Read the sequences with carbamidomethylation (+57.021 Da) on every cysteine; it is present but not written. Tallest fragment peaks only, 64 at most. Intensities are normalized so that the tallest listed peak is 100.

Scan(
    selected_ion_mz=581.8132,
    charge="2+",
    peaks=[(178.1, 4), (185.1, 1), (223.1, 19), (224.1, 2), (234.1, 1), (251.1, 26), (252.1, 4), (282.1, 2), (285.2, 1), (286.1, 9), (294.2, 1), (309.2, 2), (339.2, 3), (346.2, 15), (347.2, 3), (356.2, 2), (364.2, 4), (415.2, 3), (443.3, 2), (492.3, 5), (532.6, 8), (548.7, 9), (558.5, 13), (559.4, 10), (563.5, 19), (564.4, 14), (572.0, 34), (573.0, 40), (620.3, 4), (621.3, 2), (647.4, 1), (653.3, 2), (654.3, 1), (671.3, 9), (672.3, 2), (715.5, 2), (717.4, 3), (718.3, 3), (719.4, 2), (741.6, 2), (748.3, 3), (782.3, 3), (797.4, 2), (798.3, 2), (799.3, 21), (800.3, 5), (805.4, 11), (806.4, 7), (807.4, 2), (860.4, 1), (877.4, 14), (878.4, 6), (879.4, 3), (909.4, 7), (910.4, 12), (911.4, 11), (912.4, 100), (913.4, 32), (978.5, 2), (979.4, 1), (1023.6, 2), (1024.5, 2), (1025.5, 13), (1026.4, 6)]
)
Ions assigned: 912.4 y7 | 573.0 parent-H2O++ | 913.4 y7 isotope | 251.1 b2 | 799.3 y6 | 223.1 a2 | 346.2 b3-H2O | 877.4 b7 | 1025.5 y8 | 671.3 y5 | 286.1 y2 | 1026.4 y8 isotope | 878.4 b7 isotope | 800.3 y6 isotope | 492.3 b4 | 620.3 b5 | 364.2 b3 | 748.3 b6 | 782.3 y6-NH3 | 415.2 y3 | 672.3 y5 isotope | 978.5 b8 | 621.3 b5 isotope | 185.1 y1 | 979.4 b8 isotope
Shortlist:
- HILQQQETR(+10) 99%
Precursor mass error: -1.0 ppm
Intensity explained: 62%
Taxon: Homo sapiens
Order taken from the database: none

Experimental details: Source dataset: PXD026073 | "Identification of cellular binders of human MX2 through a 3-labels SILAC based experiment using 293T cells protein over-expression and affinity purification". The sample is from Homo sapiens. The sample: strain: 293T; material: cell lysate; extract: streptavidin affinity purification. The digesting enzyme was trypsin. The measurements were made on LTQ Orbitrap Velos. MS2 resolution: low (0.5 m/z tolerance).